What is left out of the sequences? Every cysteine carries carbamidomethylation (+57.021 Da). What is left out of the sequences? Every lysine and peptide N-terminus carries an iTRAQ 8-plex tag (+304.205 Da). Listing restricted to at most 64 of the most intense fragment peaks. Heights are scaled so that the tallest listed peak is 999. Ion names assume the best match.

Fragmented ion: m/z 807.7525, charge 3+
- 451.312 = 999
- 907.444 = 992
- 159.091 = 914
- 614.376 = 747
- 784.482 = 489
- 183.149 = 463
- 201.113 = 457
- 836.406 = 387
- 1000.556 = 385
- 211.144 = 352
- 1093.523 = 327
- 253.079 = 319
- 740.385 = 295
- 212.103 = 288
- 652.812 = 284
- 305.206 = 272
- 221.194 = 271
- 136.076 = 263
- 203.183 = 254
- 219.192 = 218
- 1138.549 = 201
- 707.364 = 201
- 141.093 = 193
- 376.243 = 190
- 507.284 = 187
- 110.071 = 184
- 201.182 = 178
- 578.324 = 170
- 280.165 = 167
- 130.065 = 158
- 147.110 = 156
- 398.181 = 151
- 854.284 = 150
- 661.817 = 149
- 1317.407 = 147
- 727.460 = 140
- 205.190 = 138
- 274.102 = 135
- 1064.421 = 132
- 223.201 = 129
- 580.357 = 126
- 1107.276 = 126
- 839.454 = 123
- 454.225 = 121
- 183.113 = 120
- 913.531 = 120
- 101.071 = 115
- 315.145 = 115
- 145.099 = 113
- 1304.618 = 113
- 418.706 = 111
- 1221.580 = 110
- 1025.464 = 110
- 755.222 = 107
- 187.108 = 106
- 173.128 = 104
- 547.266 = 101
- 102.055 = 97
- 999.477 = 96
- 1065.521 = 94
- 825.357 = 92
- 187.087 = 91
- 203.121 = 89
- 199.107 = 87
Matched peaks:
451.312	y1
614.376	y2
727.460	y3
784.482	y4
913.531	y5
1000.556	y6
376.243	b1
507.284	b2
578.324	b3
707.364	b4
836.406	b5
907.444	b6
1093.523	b7
1221.580	b8
1304.618	b9-H2O
1065.521	a7
187.108	int VS
274.102	int SEG
315.145	int WQ
101.071	Q immonium
102.055	E immonium
136.076	Y immonium
159.091	W immonium
Sequence: AMAEEAWQTVSEGLYK
How sure: very strong, 99%
Modified residues: only the fixed ones | Elemental formula: C94[13C]14H169N25[15N]2O33S | Calculated monoisotopic mass: 2420.2507 Da | Error: -6.2 ppm | Explained intensity: 50% | Cleavages seen: 14 of 15 | Source protein: Angiotensin-converting enzyme (C7M84_002895, A0A3R7PPB7) | Location: 188-203

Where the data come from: Source organism: Penaeus vannamei. Sample conditions: material: hepatopancreas; treatment: white spot syndrome virus infection; time: 12 h post infection. The digest was prepared with trypsin. The spectra were recorded on Q Exactive HF.